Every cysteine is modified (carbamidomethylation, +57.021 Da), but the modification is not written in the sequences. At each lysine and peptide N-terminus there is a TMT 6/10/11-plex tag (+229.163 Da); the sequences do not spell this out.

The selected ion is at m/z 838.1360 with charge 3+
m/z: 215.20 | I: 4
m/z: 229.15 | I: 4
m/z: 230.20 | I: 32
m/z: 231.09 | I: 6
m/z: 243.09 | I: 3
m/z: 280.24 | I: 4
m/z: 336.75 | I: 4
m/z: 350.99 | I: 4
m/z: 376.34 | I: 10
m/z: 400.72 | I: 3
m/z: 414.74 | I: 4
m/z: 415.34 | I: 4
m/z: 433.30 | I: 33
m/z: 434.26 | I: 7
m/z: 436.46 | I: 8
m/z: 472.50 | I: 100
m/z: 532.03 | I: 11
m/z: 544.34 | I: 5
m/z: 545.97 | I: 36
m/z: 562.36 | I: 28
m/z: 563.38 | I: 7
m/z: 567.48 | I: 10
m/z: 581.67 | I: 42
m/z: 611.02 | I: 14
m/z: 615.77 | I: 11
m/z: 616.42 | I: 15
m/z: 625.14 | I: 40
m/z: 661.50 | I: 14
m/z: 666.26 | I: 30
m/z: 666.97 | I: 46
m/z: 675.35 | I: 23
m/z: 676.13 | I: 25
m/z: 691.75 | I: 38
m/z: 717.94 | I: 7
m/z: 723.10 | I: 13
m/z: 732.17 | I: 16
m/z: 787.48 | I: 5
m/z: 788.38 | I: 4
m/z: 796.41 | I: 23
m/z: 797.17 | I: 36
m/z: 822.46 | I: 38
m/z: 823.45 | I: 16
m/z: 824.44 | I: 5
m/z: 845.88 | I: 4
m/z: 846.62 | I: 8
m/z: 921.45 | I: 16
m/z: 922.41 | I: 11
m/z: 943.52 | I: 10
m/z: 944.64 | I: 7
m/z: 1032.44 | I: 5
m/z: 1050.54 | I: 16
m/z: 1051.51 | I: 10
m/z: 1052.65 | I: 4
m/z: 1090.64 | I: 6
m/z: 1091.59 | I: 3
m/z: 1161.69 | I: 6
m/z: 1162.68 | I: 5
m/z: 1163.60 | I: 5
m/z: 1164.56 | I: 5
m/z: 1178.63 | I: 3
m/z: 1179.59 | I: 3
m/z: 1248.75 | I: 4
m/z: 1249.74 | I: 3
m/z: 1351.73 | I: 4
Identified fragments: b2++ 350.99, y1+ 376.34, b3++ 414.74, y2+ 433.30, y2+ 13C 434.26, b4++ 472.50, y3-H2O+ 544.34, b5++ 545.97, y3+ 562.36, y3+ 13C 563.38, b7++ 625.14, b8++ 675.35, b9-H2O++ 723.10, b9++ 732.17, b10-H2O++ 787.48, b10++ 796.41, y5+ 822.46, y5+ 13C 823.45, y6+ 921.45, y6+ 13C 922.41, b4+ 943.52, b4+ 13C 944.64, y7+ 1050.54, y7+ 13C 1051.51, b5+ 1090.64, b5+ 13C 1091.59, b6+ 1161.69, b6+ 13C 1162.68, y8+ 1163.60, b7+ 1248.75, b7+ 13C 1249.74, y10+ 1351.73
Proposed peptide: KLQDFASTIEVMEEGK
Assignment confidence: 0.99
Alternatives: none
Chemical formula: C103[13C]12H189N22[15N]3O34S | Monoisotopic mass: 2511.3863 Da | Species: Mus musculus | Measured neutral mass: 2511.386 Da | Residues whose order the peaks leave open: K1-L2, M12-E13

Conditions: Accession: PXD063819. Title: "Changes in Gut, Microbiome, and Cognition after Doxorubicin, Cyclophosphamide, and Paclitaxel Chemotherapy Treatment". The analysed material came from Mus musculus. Mice were treated with chemotherapy (doxorubicin, cyclophosphamide and paclitaxel) to relate intestinal inflammation, gut microbiome changes and cognitive changes. Proteins were quantified in one TMT multiplex combining treated and control samples, split into basic-pH super-fractions. Proteins were subjected to digestion with trypsin. The spectra were recorded on Orbitrap Eclipse. Expect fragment mass errors of up to 0.5 m/z.